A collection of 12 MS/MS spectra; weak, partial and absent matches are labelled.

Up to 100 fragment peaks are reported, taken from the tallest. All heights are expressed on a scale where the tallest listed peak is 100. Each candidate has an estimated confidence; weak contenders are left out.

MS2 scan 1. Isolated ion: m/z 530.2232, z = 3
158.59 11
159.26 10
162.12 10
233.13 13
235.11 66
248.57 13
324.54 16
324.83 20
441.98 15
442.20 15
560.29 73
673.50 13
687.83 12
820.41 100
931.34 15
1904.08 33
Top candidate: DFEDMMPYWAQR
Certainty: weak, 60%
Peak assignments: 820.41: y6, 560.29: y4, 235.11: a2

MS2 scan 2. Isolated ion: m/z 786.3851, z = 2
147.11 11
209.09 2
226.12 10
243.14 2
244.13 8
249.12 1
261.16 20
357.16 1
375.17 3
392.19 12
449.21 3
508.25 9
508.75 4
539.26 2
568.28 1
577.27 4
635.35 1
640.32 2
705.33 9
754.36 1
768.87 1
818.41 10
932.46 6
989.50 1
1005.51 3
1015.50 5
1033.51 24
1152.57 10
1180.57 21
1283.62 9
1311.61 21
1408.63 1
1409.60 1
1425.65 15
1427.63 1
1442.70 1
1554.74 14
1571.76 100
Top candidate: RYEQQLNTFMNK
Certainty: very strong, 99%
Peak assignments: 1571.76: parent, 1033.51: b8, 1180.57: b9, 1311.61: b10, 261.16: y2, 1425.65: b11, 392.19: y3, 147.11: y1, 818.41: b6, 1152.57: a9, 1283.62: a10, 705.33: b5, 508.25: b8-H2O 2+, 244.13: y2-NH3, 932.46: b7, 1015.50: b8-H2O, 508.75: b8-NH3 2+, 577.27: b4, 449.21: b3, 375.17: y3-NH3, 1005.51: a8, 640.32: y5, 243.14: y2-H2O, 539.26: y4, 249.12: TF internal, 754.36: y6, 1408.63: b11-NH3

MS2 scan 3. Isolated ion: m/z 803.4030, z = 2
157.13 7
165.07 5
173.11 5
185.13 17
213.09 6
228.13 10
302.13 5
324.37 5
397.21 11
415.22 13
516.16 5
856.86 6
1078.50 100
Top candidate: IAETIPIDSEENFK
Certainty: weak, 60%
Peak assignments: 1078.50: y9, 185.13: b2, 415.22: b4, 397.21: b4-H2O, 157.13: a2, 302.13: AET internal

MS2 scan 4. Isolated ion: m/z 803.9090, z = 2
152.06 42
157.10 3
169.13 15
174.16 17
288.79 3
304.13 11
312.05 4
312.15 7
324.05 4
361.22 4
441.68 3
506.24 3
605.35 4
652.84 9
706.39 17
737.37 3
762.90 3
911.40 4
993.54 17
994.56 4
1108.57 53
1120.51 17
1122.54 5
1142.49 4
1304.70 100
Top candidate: SSQPVDSTVTMISVR
Certainty: strong, 90%
Peak assignments: 1304.70: y12, 1108.57: y10, 993.54: y9, 706.39: y6, 652.84: y12 2+, 312.15: PVD internal, 605.35: y5, 361.22: y3

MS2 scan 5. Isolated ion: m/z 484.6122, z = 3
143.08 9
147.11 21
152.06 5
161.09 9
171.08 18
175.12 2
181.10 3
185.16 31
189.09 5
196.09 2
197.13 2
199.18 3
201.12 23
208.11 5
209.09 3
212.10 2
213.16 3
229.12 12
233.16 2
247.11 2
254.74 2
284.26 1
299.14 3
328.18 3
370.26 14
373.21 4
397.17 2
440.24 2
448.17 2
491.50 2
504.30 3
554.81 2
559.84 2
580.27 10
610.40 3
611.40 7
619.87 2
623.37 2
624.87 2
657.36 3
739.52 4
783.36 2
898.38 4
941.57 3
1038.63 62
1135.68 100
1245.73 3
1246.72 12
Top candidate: STQPPSDIRIPLK
Certainty: very strong, 99%
Peak assignments: 1135.68: y10, 1038.63: y9, 201.12: DI-CO internal, 147.11: y1, 171.08: b2-H2O, 370.26: y6 2+, 229.12: DI internal, 1246.72: y11-NH3, 580.27: b6-H2O, 161.09: a2, 189.09: b2, 739.52: y6, 1245.73: y11-H2O, 299.14: b3-H2O, 397.17: b4-NH3, 623.37: y11-H2O 2+

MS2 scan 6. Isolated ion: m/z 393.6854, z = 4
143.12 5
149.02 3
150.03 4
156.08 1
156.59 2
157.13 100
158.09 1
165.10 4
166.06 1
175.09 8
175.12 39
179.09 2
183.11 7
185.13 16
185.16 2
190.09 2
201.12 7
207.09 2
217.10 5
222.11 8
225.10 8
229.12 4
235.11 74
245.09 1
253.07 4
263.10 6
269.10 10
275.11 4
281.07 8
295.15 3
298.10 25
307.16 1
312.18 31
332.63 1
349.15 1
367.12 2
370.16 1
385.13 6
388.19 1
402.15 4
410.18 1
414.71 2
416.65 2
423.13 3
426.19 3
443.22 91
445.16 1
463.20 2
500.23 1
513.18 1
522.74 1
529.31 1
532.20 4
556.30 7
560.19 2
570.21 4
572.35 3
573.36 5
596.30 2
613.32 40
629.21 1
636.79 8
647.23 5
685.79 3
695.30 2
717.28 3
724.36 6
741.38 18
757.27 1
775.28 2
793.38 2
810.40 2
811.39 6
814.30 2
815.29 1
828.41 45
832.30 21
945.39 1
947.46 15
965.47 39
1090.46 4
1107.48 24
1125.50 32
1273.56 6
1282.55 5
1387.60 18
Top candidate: ALDFC(+57.02)HSQGIMHR
Certainty: very strong, 99%
Peak assignments: 157.13: a2, 443.22: y3, 235.11: DF-CO internal, 828.41: y7, 613.32: y5, 965.47: y8, 175.12: y1, 1125.50: y9, 312.18: y2, 298.10: C(+57.02)H internal, 1107.48: y9-H2O, 1387.60: y11, 741.38: y6, 185.13: b2, 947.46: y8-H2O, 225.10: HS internal, 222.11: y3 2+, 636.79: y10 2+, 556.30: y4, 201.12: LD-CO internal, 724.36: y6-NH3, 811.39: y7-NH3, 263.10: DF internal, 385.13: C(+57.02)HS internal, 229.12: LD internal, 532.20: FC(+57.02)HS internal, 423.13: DFC(+57.02) internal, 295.15: y2-NH3, 426.19: y3-NH3, 685.79: y11-NH3 2+, 560.19: DFC(+57.02)H internal, 414.71: y7 2+, 810.40: y7-H2O, 156.59: y2 2+, 367.12: C(+57.02)HS-H2O internal, 596.30: y5-NH3, 463.20: y11 3+, 207.09: HS-H2O internal, 158.09: y1-NH3, 445.16: FC(+57.02)H internal, 307.16: y5 2+, 410.18: HSQG internal, 513.18: C(+57.02)HSQ internal

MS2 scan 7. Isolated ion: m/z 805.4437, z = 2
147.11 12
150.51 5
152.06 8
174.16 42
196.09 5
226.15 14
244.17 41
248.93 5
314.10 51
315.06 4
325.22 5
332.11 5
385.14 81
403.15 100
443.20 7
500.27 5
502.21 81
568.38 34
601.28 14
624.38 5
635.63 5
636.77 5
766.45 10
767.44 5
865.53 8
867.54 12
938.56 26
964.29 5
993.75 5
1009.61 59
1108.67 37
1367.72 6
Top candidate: (+42.01)-SDSAVVAAAVEPKVPK
Certainty: very strong, 99%
Peak assignments: 403.15: b4, 502.21: b5, 385.14: b4-H2O, 1009.61: y10, 314.10: b3-H2O, 244.17: y2, 1108.67: y11, 568.38: y5, 938.56: y9, 226.15: y2-H2O, 601.28: b6, 867.54: y8, 147.11: y1, 325.22: y3-H2O, 332.11: b3

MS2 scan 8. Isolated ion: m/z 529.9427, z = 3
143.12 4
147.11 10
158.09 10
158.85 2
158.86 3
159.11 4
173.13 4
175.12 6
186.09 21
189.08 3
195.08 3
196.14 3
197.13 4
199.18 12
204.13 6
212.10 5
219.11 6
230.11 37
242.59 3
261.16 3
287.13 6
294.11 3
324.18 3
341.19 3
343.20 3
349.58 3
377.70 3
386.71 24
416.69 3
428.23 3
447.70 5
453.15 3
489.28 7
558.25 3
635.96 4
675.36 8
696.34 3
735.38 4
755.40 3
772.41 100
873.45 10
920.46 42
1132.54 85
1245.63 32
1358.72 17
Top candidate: TQILPDLRDQC(+57.02)TK
Certainty: strong, 90%
Peak assignments: 1132.54: y9, 920.46: y7, 230.11: b2, 1245.63: y10, 1358.72: y11, 147.11: y1, 212.10: b2-H2O, 735.38: y12-NH3 2+, 343.20: b3

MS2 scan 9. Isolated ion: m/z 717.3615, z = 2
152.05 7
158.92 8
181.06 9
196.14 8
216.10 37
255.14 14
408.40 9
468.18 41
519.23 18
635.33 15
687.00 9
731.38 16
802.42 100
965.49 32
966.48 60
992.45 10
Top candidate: KQDM(+15.99)LADTPSRR
Certainty: strong, 90%
Peak assignments: 802.42: y7, 519.23: b4, 731.38: y6

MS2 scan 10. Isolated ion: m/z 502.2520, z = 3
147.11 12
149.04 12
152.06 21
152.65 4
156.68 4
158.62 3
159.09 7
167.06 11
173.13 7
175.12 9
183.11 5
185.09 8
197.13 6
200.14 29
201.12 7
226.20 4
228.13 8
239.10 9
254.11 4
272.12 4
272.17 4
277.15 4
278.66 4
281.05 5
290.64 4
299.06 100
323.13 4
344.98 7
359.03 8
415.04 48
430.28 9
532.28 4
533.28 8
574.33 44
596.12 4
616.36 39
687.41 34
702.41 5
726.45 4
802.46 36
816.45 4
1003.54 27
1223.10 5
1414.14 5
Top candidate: NIEAC(+57.02)TELASQIR
Certainty: strong, 90%
Peak assignments: 574.33: y5, 687.41: y6, 200.14: a2, 175.12: y1, 228.13: b2, 278.66: y5-H2O 2+, 816.45: y7

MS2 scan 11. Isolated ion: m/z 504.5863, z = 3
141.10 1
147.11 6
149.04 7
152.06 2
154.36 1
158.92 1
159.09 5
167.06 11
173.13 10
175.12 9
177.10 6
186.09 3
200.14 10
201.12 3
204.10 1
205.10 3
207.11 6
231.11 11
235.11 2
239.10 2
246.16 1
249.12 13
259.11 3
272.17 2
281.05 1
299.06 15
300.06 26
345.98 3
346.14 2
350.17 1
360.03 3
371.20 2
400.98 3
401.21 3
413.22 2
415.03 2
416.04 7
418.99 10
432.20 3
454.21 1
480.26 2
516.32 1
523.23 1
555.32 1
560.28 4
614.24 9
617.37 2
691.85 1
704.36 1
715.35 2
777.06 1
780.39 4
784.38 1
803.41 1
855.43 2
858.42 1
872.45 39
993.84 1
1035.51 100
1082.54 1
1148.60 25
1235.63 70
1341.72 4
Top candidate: EFSLYANVRPC(+57.02)R
Certainty: very strong, 99%
Peak assignments: 1035.51: y8, 1235.63: y10, 872.45: y7, 1148.60: y9, 249.12: a2, 173.13: SL-CO internal, 175.12: y1, 207.11: FS-CO internal, 201.12: SL internal, 186.09: AN internal, 432.20: y3, 401.21: y6 2+, 259.11: b2-H2O, 346.14: b3-H2O, 855.43: y7-NH3, 235.11: FS internal, 784.38: y6-NH3, 691.85: y11 2+

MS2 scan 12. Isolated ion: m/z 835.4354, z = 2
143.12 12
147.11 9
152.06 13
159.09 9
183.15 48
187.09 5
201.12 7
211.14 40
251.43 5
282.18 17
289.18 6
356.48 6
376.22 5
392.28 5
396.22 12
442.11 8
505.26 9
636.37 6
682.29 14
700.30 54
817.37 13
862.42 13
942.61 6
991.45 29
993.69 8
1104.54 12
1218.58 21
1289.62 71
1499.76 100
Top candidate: AVPLANLEDELESAAK
Certainty: very strong, 99%
Peak assignments: 1499.76: y14, 1289.62: y12, 183.15: PL-CO internal, 211.14: PL internal, 991.45: y9, 1218.58: y11, 282.18: PLA internal, 862.42: y8, 1104.54: y10, 396.22: PLAN internal, 143.12: a2, 505.26: y5, 147.11: y1, 201.12: y2-NH3, 289.18: y3, 376.22: y4

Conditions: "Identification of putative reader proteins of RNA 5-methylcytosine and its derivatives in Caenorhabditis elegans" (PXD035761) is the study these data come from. Sample from Caenorhabditis elegans. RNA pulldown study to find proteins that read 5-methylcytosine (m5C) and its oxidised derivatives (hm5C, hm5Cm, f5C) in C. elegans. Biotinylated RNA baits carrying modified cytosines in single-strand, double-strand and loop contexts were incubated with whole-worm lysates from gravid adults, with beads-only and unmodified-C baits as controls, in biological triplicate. Enzyme: trypsin. Instrument | Q Exactive. Multiply charged fragments may be listed at their singly charged m/z, since the data were charge-deconvoluted.